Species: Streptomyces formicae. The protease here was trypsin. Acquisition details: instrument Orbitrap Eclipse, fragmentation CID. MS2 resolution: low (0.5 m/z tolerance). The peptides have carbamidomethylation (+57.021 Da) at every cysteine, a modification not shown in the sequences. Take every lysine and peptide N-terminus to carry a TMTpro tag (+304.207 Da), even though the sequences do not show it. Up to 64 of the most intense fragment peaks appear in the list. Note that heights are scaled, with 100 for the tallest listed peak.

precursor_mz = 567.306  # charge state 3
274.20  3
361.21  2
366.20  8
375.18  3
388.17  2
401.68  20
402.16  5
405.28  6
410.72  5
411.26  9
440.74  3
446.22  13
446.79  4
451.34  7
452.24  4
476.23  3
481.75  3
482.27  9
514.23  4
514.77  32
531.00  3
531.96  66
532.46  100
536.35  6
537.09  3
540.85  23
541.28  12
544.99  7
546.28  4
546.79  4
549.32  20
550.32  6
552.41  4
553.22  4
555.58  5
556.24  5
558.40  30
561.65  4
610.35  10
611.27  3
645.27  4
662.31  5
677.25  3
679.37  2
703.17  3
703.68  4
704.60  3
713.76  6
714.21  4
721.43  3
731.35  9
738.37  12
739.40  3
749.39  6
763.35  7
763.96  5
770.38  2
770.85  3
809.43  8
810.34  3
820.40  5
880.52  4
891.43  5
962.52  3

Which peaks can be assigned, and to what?
| m/z | ion |
|---|---|
| 274.20 | y2 |
| 411.26 | y3 |
| 482.27 | y4 |
| 610.35 | y5 |
| 738.37 | y6 |
| 809.43 | y7 |
| 405.28 | y7^2+ |
| 880.52 | y8 |
| 440.74 | y8^2+ |
| 476.23 | y9^2+ |
| 549.32 | b2 |
| 662.31 | b3 |
| 749.39 | b4 |
| 820.40 | b5 |
| 891.43 | b6 |
| 446.22 | b6^2+ |
| 962.52 | b7 |
| 763.35 | b12^2+ |
| 731.35 | b4-H2O |
| 550.32 | b2 M+1 |
| 611.27 | y5 M+1 |
| 739.40 | y6 M+1 |
| 810.34 | y7 M+1 |

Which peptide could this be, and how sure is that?
DELSAAAQQAHVR - very strong

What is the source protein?
Signal transduction histidine-protein kinase/phosphatase MprB (KY5_5427, A0A291QG71), residues 305 to 317.

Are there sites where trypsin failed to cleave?
None present.